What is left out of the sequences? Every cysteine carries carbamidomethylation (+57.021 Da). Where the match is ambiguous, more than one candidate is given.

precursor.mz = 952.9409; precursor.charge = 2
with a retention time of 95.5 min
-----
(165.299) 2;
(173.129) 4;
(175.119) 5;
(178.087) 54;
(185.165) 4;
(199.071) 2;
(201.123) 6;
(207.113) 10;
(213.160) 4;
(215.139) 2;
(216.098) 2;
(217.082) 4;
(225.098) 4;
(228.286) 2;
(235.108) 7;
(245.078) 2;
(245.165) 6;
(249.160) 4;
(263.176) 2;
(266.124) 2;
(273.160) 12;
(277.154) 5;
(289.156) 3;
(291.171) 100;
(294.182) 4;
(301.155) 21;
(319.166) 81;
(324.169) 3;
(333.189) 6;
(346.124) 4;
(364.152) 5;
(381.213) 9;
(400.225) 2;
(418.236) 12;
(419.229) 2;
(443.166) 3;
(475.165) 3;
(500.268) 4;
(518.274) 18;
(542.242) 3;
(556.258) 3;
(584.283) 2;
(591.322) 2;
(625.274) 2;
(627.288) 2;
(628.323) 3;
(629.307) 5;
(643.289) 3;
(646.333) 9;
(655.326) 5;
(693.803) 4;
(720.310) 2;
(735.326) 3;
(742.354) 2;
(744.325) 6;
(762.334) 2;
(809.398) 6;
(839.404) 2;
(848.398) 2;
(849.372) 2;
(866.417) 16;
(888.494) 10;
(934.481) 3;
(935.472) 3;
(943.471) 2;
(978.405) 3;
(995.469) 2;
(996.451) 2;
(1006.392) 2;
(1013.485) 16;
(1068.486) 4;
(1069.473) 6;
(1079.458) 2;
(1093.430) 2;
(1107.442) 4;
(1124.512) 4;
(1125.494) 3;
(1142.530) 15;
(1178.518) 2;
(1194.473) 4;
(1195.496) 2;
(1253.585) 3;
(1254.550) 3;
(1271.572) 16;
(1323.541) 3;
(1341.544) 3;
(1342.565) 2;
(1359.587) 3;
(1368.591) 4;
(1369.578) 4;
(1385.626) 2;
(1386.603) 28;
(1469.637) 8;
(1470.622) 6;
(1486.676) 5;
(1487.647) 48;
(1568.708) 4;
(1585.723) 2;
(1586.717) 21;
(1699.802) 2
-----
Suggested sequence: [+43.0058]-YLVTNEEFGYQHSFK (90%)
Elemental formula: C88H121N21O27; Theoretical neutral mass: 1903.8741 Da; Error: -3.6 ppm; Matched intensity: 23%; Backbone bonds with an ion: 12 of 14; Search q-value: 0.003; Order taken from the database: Y1-L2, F14-K15
Peak identities:
mz,ion
277.15,y2-17
294.18,y2
381.21,y3
419.23,b3
500.27,y4-18
518.27,y4
627.29,y10-18^2
628.32,y5-18
629.31,y5-17
646.33,y5
735.33,y12-17^2
809.40,y6
866.42,y7
995.47,y8-18
996.45,y8-17
1013.49,y8
1124.51,y9-18
1125.49,y9-17
1142.53,y9
1254.55,y10-17
1271.57,y10
1368.59,y11-17
1385.63,y11
1469.64,y12-17
1486.68,y12
1568.71,y13-17
1585.72,y13

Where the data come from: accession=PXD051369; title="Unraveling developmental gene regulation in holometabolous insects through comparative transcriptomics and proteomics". The sample was sourced from Bombyx mori. The sample: material: whole animal; time: egg, freshly laid (white); stage: egg. The sample was digested using trypsin. Acquisition details: instrument Orbitrap Exploris 480, fragmentation HCD.